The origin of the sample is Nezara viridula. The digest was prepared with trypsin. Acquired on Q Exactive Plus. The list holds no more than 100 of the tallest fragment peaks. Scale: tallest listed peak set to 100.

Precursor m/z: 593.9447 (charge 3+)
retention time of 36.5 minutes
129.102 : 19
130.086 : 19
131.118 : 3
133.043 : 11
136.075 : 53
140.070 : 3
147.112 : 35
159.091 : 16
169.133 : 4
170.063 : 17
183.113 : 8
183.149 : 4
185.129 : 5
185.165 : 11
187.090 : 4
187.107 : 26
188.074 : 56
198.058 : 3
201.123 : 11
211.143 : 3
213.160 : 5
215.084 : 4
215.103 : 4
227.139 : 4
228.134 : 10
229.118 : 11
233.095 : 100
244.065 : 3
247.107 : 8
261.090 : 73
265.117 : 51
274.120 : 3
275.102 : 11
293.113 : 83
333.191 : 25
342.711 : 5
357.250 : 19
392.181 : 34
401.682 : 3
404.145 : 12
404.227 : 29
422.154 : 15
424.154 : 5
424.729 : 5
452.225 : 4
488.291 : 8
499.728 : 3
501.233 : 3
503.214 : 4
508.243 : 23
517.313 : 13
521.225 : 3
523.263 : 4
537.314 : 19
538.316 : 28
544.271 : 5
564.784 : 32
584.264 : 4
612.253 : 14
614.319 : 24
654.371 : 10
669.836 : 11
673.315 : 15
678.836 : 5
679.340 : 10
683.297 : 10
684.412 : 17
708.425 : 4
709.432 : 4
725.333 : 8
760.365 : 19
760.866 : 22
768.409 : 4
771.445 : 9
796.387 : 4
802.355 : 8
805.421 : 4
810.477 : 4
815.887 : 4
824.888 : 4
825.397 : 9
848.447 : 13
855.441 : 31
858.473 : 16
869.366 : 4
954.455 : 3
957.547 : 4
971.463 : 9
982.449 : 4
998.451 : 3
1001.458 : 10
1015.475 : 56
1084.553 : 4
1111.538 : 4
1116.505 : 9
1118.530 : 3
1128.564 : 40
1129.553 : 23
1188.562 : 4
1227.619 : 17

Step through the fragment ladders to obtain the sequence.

The precursor has m/z 593.9447 and charge 3+, which gives a neutral mass of 1778.812 Da.

y ions read from the C-terminal end; the starting point is water plus a proton (19.018):
y1 147.112: +128.094 = K
y2 333.191: +186.079 = W
y3 404.227: +71.036 = A
y4 517.313: +113.086 = L/I
y5 654.371: +137.058 = H
y6 768.409: +114.038 = N
y7 855.441: +87.032 = S
y8 1015.475: +160.034 = C(+57.02)
y9 1128.564: +113.089 = L/I
y10 1227.619: +99.055 = V
Final y -> MH+: 552.20 = an open gap

b ladder as read from the N-terminus, with a proton (1.007) as the base:
b2 261.090: +260.083 = a gap, perhaps E + M
b3 424.154: +163.064 = Y

From b 424.154, y 1227.619 and the neutral mass: 129.05 = E

These steps get as far as <gap 260.083>YEVLC(cam)SNHLAWK, leaving the gaps open. Leu and Ile weigh the same, so both are written L.

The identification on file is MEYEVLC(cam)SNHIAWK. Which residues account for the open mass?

Gap 260.083 -> ME (260.083)
Total: 1778.812 Da calculated, 1778.812 Da from the precursor.

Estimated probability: 99%
Fragment annotation:
147.112 y1
333.191 y2
404.227 y3
517.313 y4
654.371 y5
768.409 y6
855.441 y7
1015.475 y8
508.243 y8++
1128.564 y9
564.784 y9++
1227.619 y10
614.319 y10++
678.836 y11++
760.365 y12++
824.888 y13++
261.090 b2
424.154 b3
129.102 y1-H2O
130.086 y1-NH3
998.451 y8-NH3
499.728 y8-NH3++
1111.538 y9-NH3
669.836 y11-H2O++
815.887 y13-H2O++
233.095 a2
185.129 int. IA
185.165 int. VL-CO
201.123 int. EV-CO
213.160 int. VL
229.118 int. EV
265.117 int. EY-CO
274.120 int. LC(cam)
275.102 int. EY-H2O
293.113 int. EY
392.181 int. YEV
404.145 int. EYE-H2O
422.154 int. EYE
452.225 int. SNHI
521.225 int. EYEV
133.043 immonium C(cam)
136.075 immonium Y
159.091 immonium W
760.866 y12++ iso1